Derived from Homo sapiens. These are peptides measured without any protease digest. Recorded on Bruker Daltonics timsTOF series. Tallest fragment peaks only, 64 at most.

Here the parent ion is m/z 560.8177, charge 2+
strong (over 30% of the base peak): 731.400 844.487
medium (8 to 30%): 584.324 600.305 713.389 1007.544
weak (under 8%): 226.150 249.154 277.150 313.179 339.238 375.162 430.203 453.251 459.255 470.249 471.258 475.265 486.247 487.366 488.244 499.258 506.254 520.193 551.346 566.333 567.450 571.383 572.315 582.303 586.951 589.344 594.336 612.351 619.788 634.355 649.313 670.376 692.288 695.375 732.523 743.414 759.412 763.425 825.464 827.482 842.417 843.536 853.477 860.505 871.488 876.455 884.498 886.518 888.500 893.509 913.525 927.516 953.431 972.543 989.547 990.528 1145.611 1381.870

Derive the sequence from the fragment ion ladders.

Converting the precursor at m/z 560.8177 (2+) to neutral mass gives 1119.621 Da.

The y ions, taken from the C-terminus, build up from water plus a proton (19.018):
y 506.254: +487.236 = an unread stretch
y 634.355: +128.101 = K
y 731.400: +97.045 = P
y 844.487: +113.087 = L/I
y 1007.544: +163.057 = Y
What is left from the last y ion to MH+: 113.08 = L/I

Beginning at a proton (1.007), read the b ions from the N-terminus:
b2 277.150: +276.143 = a gap consistent with L/I + Y
b 888.500: +611.350 = an unread stretch
b 989.547: +101.047 = T
What is left from the last b ion to MH+ less water: 113.07 = L/I

b 888.500 plus y 506.254 differs from the neutral mass plus two protons by 273.12 = a gap consistent with S + W

So far the sequence reads LYLPK<273.12>TL, with masses in place of the unread parts. L stands for leucine or isoleucine, which have the same mass.

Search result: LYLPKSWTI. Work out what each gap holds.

273.12 = SW (calculated 273.111)
Peptide mass: 1119.633 Da (calculated).

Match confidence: almost certain
Fragment annotation: 226.150 internal PK; 249.154 a2; 277.150 b2; 313.179 internal PKS; 339.238 internal LPK; 375.162 internal SWT; 488.244 y4-H2O; 499.258 internal PKSW; 506.254 y4; 600.305 internal PKSWT; 634.355 y5; 713.389 y6-H2O; 731.400 y6; 827.482 y7-NH3; 844.487 y7; 860.505 a7; 871.488 b7-NH3; 888.500 b7; 972.543 b8-NH3; 989.547 b8; 990.528 y8-NH3; 1007.544 y8